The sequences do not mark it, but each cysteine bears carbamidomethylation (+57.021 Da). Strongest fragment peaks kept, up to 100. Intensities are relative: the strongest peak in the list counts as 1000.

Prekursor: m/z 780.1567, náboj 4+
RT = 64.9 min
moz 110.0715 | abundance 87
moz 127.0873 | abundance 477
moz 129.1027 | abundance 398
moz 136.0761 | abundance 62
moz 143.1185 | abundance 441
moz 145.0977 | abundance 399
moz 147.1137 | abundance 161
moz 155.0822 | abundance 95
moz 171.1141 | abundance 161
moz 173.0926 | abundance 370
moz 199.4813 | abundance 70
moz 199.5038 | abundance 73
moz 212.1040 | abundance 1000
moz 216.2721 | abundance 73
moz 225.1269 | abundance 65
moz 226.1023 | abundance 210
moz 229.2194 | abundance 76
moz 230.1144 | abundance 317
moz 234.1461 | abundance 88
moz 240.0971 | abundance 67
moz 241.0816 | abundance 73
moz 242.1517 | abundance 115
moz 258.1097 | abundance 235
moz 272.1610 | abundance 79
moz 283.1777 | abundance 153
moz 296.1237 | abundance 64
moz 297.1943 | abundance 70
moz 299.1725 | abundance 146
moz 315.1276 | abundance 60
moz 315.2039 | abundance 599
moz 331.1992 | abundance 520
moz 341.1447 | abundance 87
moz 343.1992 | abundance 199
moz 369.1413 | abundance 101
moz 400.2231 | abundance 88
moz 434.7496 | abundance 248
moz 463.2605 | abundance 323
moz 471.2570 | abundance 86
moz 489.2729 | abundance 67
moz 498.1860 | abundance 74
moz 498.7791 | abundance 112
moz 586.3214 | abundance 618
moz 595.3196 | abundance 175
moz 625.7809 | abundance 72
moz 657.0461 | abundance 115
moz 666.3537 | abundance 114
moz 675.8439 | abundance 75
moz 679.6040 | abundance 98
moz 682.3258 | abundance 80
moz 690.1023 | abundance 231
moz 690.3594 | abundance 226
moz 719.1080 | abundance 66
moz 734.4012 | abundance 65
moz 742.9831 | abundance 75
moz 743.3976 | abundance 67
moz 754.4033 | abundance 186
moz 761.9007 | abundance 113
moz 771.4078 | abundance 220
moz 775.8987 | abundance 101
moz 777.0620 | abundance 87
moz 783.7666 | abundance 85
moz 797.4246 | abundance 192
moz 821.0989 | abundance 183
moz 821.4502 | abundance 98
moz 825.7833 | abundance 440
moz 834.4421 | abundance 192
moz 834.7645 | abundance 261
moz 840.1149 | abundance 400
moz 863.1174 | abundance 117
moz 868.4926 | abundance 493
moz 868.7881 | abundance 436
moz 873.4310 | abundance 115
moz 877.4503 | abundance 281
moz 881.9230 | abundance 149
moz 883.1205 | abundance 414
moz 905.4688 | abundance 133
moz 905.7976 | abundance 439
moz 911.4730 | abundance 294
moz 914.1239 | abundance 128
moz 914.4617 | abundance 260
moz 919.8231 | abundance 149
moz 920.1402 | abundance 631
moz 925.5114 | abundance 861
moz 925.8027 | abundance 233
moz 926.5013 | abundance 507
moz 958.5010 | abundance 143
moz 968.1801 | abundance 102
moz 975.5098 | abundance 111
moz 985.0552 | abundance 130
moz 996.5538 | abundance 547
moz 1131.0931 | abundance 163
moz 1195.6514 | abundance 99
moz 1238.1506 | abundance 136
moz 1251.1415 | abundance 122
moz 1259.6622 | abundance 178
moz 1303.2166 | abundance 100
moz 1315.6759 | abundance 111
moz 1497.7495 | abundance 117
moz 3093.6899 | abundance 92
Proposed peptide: ATGLQEGAEYEFRVTALNK(carb)AGPGKPSAPSK, 75%; else something unlisted, 25%
Precursor neutral mass: 3116.598 Da
Annotation: y1-H2O 129.1027 | Y immonium 136.0761 | internal GL-CO 143.1185 | a2 145.0977 | y1 147.1137 | b2-H2O 155.0822 | internal GL 171.1141 | b2 173.0926 | b3-H2O 212.1040 | b3 230.1144 | y2 234.1461 | internal QE-H2O 240.0971 | internal LQ 242.1517 | internal QE 258.1097 | internal TGL 272.1610 | internal PGK 283.1777 | internal GLQ 299.1725 | a4 315.2039 | y3 331.1992 | b4 343.1992 | internal TGLQ 400.2231 | y9++ 434.7496 | y10++ 463.2605 | b5 471.2570 | y5 489.2729 | y11++ 498.7791 | y6 586.3214 | y19+++ 657.0461 | y21+++ 754.4033 | precursor-NH3++++ 775.8987 | y22+++ 797.4246 | y23+++ 821.0989 | y24+++ 840.1149 | y9 868.4926 | y25+++ 883.1205 | y10 925.5114 | y26+++ 925.8027 | y19++ 985.0552 | y11 996.5538 | y24-NH3++ 1251.1415 | y24++ 1259.6622 | y25-NH3++ 1315.6759

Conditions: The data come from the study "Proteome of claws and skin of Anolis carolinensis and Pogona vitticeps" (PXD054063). The study covers Anolis carolinensis and Pogona vitticeps. The sample: material: back skin. Protease for the digest: trypsin. Run on Orbitrap Exploris 480, fragmented with HCD.